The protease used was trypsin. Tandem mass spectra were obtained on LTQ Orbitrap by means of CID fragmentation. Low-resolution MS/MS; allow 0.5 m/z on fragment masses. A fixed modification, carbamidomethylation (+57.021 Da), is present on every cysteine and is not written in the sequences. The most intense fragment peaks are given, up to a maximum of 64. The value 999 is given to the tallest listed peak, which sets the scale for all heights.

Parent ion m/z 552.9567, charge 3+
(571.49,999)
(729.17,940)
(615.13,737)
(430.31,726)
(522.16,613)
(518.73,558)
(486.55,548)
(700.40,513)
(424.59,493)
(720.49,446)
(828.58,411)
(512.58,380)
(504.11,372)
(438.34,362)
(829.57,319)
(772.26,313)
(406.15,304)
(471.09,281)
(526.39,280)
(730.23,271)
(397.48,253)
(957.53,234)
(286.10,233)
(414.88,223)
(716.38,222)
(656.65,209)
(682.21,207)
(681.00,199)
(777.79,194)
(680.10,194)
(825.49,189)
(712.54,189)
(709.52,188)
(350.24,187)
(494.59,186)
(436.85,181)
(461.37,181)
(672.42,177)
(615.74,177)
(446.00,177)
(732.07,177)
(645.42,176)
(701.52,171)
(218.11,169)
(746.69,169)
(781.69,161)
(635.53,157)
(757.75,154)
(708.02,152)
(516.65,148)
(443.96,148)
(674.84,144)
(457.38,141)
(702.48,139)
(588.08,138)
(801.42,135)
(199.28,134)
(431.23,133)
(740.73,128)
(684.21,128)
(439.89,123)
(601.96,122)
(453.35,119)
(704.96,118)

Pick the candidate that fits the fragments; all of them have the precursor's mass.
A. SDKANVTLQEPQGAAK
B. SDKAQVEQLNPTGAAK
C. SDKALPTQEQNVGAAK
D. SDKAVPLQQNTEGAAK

SDKANVTLQEPQGAAK, labeled A.

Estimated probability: 99%
Ion assignments: y2 +AK (218.11), y7 (700.40), y8 +Q (828.58), y8^2 (414.88), y10^2 +TL (522.16), b7 (716.38), b9 +LQ (957.53), b12^2 +EPQ (656.65), b14^2 +GA (720.49), y6 or y11^2 (571.49), y7+i (701.52)